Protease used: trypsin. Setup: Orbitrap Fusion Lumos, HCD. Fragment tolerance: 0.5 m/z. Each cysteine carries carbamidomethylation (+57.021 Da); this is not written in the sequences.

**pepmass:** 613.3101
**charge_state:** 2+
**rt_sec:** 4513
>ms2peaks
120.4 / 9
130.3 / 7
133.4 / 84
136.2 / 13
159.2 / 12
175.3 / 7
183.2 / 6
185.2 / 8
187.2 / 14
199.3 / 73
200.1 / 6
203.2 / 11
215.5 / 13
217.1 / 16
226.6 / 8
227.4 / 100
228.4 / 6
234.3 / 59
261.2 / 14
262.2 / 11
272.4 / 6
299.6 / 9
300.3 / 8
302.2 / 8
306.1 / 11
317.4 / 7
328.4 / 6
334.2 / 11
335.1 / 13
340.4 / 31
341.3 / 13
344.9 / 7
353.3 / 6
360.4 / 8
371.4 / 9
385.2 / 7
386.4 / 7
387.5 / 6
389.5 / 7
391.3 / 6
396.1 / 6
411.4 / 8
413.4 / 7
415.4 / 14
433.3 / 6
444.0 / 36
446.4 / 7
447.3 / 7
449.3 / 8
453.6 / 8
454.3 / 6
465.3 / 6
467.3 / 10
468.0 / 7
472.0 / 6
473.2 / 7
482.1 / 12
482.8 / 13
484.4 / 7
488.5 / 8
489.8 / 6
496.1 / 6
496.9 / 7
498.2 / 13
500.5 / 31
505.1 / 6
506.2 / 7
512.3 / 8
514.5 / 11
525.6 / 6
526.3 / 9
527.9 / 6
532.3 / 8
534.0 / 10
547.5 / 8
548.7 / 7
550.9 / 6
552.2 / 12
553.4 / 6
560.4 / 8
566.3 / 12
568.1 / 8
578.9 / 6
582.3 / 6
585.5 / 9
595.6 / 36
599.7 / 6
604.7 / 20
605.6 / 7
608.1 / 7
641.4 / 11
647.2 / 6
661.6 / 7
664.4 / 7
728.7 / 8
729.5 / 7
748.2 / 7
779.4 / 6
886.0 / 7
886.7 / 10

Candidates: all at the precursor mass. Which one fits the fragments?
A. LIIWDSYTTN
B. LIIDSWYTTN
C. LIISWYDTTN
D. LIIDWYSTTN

A, i.e. LIIWDSYTTN.

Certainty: 99%
Ion assignments:
227.4  b2
133.4  y1
199.3  a2
234.3  y2
340.4  b3
604.7  p-18^2+
217.1  y2-17
335.1  y3
136.2  imm Y
498.2  y4
159.2  imm W
641.4  b5
886.7  y7
526.3  b4
585.5  y5
317.4  y3-18